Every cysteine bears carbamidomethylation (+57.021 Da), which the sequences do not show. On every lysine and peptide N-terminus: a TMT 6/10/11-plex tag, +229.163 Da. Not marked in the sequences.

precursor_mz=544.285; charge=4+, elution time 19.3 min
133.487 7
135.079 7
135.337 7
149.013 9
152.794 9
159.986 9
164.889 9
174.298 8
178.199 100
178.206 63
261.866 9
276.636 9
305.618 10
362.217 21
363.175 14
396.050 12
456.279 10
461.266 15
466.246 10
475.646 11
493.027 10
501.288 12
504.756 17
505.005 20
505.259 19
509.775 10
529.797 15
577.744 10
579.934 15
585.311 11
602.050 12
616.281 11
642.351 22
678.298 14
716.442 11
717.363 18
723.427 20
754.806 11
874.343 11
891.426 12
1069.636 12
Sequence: SPSSESSPQHPTPPTRPR
Estimated confidence: probable
Source protein: Dual specificity mitogen-activated protein kinase kinase 7 (Map2k7, Q8CE90)
Neutral mass: 2173.111 Da
Order not fixed by the main ion series: S1-S3, S4-E5, P8-Q9, P11-T12, P13-R18
Fragment annotation: 362.217 -> y6^2; 363.175 -> int PQH; 461.266 -> y8^2; 501.288 -> b3; 529.797 -> y9^2; 585.311 -> y10-17^2; 642.351 -> y11^2; 717.363 -> b5; 723.427 -> y6; 891.426 -> b7

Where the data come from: Derived from Mus musculus. Protease: trypsin. Note that the data were acquired on Orbitrap Fusion Lumos with HCD fragmentation.